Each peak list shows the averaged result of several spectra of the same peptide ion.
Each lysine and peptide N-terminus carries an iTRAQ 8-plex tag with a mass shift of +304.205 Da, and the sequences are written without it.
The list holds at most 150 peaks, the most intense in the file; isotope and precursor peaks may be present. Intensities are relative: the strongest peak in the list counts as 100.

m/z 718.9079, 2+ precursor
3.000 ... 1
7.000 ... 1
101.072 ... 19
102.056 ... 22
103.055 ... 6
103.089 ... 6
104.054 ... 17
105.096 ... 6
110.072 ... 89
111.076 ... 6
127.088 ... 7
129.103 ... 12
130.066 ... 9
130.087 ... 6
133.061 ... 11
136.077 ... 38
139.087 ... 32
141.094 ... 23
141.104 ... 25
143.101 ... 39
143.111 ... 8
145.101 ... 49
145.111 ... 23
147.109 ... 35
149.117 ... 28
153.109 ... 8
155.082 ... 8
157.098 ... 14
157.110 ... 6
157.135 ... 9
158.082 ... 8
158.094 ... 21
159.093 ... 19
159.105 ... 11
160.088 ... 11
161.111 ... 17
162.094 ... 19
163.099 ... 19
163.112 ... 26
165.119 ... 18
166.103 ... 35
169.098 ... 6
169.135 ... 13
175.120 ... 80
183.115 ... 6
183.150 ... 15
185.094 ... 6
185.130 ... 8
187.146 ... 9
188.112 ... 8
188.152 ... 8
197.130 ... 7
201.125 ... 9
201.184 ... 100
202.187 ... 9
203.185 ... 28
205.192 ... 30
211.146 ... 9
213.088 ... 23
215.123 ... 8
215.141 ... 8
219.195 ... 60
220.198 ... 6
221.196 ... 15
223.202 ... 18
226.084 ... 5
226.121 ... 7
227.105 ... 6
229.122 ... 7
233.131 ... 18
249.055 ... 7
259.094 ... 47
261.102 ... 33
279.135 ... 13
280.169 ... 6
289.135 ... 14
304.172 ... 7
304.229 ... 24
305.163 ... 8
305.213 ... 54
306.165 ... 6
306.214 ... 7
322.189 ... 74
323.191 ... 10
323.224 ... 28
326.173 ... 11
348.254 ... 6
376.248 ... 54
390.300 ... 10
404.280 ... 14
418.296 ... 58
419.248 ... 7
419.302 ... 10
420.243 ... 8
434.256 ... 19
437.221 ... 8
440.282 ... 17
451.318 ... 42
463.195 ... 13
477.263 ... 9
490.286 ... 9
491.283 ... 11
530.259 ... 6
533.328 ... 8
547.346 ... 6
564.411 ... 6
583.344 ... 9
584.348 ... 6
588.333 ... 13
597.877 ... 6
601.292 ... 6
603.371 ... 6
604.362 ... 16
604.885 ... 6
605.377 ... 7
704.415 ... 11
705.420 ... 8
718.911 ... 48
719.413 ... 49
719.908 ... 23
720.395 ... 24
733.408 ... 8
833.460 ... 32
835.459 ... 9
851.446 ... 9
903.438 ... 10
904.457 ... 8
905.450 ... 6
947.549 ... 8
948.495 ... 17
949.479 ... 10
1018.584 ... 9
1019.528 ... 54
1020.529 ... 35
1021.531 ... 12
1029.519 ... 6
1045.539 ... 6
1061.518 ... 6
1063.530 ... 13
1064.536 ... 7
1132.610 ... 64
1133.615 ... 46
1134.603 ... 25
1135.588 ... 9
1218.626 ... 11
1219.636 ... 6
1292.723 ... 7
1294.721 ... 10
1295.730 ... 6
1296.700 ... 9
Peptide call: IADETLALMR
Certainty: confident
Calculated mass: 1435.8012 Da | Backbone bonds with an ion: 8 of 9 | Source protein: Multifunctional CCA protein (cca, P06961) | Location: 152-161 | Protein's organism: Escherichia coli | Order taken from the database: L8-M9
Assignments: 175.120 y1, 419.248 y3, 490.286 y4, 603.371 y5, 704.415 y6, 833.460 y7, 948.495 y8, 1019.528 y9, 418.296 b1, 604.362 b3, 733.408 b4, 947.549 b6, 1018.584 b7, 157.110 y1-H2O, 158.094 y1-NH3, 289.135 y2-NH3, 390.300 a1, 705.420 a4, 718.911 precursor 2+, 102.056 E immonium, 104.054 M immonium, 305.213 cleaved tag, 306.214 cleaved tag M+1, 419.302 b1 M+1, 719.413 precursor 2+ M+1, 719.908 precursor 2+ M+2, 1020.529 y9 M+1, 1021.531 y9 M+2

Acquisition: Sampled organism(s): Escherichia coli. Acquired with HCD fragmentation.